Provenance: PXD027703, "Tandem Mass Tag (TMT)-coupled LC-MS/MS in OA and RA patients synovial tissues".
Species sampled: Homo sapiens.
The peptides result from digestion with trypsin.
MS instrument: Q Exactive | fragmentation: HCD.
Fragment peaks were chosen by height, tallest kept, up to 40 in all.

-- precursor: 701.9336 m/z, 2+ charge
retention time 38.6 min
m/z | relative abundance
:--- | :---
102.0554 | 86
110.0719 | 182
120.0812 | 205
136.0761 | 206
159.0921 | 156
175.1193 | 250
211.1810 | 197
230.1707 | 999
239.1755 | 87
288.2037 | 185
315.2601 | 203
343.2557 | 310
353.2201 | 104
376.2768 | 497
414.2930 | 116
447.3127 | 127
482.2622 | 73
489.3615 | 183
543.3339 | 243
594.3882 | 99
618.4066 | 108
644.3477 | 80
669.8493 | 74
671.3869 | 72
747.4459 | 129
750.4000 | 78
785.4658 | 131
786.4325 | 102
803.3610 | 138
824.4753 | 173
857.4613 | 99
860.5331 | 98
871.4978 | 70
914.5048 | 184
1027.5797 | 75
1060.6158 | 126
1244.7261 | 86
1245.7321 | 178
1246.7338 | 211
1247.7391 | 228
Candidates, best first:
* [TMT6plex]-LAEIEEIK[TMT6plex] 99%
Theoretical neutral mass: 1401.8485 Da; Explained intensity: 50%; Bond coverage: 7 of 7; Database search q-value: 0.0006; Protein match: Early endosome antigen 1 (EEA1, Q15075); Residues: 1126-1133; Neutral mass: 1401.853 Da; Order not shown by the fragments: none
Fragment ions: tag ion 230.1707, y1 376.2768, b1 343.2557, b3 543.3339, a1 315.2601, b6 914.5048, y2 489.3615, b5 785.4658, y4 747.4459, y7 1060.6158, b2 414.2930, y3 618.4066, y5 860.5331, imm E 102.0554, b7 1027.5797